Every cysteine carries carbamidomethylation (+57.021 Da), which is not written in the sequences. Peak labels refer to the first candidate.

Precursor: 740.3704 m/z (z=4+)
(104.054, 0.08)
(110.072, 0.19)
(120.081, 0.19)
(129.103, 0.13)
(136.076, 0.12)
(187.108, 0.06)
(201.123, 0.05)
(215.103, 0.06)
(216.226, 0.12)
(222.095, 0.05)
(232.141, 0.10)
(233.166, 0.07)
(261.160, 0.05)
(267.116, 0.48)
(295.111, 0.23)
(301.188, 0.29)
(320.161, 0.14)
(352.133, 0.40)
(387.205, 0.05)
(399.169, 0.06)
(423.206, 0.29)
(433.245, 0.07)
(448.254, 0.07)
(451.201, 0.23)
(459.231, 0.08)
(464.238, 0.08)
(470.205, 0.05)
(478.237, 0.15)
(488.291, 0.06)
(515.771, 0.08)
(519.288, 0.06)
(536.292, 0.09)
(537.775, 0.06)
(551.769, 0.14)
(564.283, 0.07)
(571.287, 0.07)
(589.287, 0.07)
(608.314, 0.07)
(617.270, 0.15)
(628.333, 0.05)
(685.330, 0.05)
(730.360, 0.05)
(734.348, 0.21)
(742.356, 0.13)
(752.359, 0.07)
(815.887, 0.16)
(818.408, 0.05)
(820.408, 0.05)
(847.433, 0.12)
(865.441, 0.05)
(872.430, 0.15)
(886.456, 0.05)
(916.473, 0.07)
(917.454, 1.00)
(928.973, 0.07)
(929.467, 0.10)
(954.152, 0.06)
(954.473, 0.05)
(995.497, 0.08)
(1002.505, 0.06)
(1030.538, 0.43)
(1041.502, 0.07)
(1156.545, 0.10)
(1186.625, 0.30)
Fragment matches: nothing assigned
ID: not identified

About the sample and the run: The sample originates from Homo sapiens. Conditions of this sample: material: brain tissue; clinical group: idiopathic Parkinson's disease. Digestion of the proteins employed trypsin. Instrument = Q Exactive HF; fragmentation = HCD.